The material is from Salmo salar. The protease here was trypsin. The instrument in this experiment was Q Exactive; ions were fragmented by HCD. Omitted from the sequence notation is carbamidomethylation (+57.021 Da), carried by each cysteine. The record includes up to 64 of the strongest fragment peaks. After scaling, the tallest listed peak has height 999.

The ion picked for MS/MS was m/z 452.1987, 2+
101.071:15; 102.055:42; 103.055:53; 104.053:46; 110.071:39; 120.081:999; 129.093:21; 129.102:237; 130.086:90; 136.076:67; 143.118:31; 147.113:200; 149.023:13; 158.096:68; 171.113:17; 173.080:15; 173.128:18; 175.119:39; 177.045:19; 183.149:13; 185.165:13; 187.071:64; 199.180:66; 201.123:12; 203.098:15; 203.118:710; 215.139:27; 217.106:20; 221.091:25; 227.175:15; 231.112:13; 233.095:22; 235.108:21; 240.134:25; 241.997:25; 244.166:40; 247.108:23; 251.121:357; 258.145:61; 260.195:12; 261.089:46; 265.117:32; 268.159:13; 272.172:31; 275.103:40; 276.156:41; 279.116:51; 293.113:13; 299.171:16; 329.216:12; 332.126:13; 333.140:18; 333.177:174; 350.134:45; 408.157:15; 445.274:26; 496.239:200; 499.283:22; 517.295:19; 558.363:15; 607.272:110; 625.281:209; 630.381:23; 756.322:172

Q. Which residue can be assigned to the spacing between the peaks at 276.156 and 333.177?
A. Taking the difference yields 57.021, in agreement with glycine (G), residue mass 57.021.

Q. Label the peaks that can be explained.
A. [(147.113, "y1 +K"), (276.156, "y2 +E"), (333.177, "y3 +G"), (496.239, "y4 +Y"), (625.281, "y5 +E"), (756.322, "y6 +M"), (279.116, "b2 +FM"), (408.157, "b3 +E"), (129.102, "y1-H2O"), (130.086, "y1-NH3"), (258.145, "y2-H2O"), (607.272, "y5-H2O"), (251.121, "a2"), (187.071, "internal-GE"), (221.091, "internal-YG"), (233.095, "internal-ME-CO"), (261.089, "internal-ME"), (265.117, "internal-EY-CO"), (275.103, "internal-EY-H2O"), (293.113, "internal-EY"), (332.126, "internal-EYG-H2O"), (350.134, "internal-EYG"), (102.055, "immonium E"), (104.053, "immonium M"), (120.081, "immonium F"), (136.076, "immonium Y")]

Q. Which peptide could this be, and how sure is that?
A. FMEYGEK - 99%

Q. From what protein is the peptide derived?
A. H-2 class I histocompatibility antigen, Q10 alpha chain isoform X1 (LOC106569936, A0ABM3CVN0), residues 198 to 204; the same sequence is also encoded elsewhere (other genes: 3).

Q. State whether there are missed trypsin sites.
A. No, none.

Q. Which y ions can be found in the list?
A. y1, y2, y3, y4, y5 and y6.

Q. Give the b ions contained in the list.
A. b2 and b3.